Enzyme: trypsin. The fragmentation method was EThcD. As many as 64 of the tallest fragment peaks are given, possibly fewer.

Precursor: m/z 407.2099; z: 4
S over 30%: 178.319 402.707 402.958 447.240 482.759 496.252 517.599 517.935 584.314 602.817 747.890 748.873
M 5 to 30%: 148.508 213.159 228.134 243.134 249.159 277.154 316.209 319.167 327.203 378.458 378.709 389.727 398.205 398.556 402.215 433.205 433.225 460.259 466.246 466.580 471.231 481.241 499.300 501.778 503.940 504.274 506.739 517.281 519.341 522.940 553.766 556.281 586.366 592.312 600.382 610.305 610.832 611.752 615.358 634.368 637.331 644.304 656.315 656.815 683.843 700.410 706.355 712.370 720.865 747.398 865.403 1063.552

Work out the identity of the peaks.
y7^2 at 389.727; y8^2 +D at 447.240; y9^2 +A at 482.759; z3 +KGK at 316.209; z6 +ADL at 615.358; z10^2 at 556.281; z13^2 +KPS at 712.370; c8 at 865.403; c8^2 at 433.205; c9^2 +F at 506.739; c12^2 +ADL at 656.315; c14^2 +KG at 748.873; b5-H2O at 481.241; b6-H2O at 644.304; parent-H2O^4 at 402.707; parent-H2O^4 13C at 402.958; c12^2 13C at 656.815

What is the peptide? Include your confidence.
EGKPSYADFADLKGK (0.99)

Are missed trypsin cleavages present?
1 (after K13).

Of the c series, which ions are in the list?
c8, c9, c12 and c14.

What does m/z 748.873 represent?
It is c14^2 at m/z 748.873: the first 14 residues (EGKPSYADFADLKG), charge 2+.